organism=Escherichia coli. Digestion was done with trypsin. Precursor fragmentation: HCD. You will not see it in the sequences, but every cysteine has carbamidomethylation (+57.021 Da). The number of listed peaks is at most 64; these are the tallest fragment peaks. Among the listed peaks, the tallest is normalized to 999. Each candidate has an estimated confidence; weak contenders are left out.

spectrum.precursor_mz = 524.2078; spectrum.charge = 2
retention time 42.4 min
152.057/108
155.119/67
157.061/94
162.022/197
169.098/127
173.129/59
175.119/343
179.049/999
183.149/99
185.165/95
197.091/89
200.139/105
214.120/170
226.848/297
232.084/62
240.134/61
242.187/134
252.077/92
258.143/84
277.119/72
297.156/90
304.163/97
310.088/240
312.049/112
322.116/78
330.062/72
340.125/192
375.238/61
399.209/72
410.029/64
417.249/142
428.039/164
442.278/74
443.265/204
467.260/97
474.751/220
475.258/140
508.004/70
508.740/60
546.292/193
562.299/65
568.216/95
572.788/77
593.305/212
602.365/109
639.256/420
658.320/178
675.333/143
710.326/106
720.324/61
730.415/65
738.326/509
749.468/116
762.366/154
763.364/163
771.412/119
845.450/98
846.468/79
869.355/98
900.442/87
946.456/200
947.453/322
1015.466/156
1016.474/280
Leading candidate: DSHPMAVMC
Certainty: 0.99
Other possibilities: n/a
Modified residues: only the fixed ones; Chemical formula: C41H66N12O14S3; Calculated mass: 1046.3984 Da; Cleavages seen: 5 of 8; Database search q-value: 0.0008; Protein: Citrate synthase (gltA, P0ABH7); Protein positions: 128-136; Precursor neutral mass: 1046.401 Da; Peptide ends: one end was not made by the enzyme; Residues the ladder does not order: D1-H3, P4-M5
Peak labels: y1 (179.049); y2 (310.088); b3 (340.125); b5 (568.216); b6 (639.256); b7 (738.326); b8 (869.355); b3-H2O (322.116); a7 (710.326); int PMAV (399.209)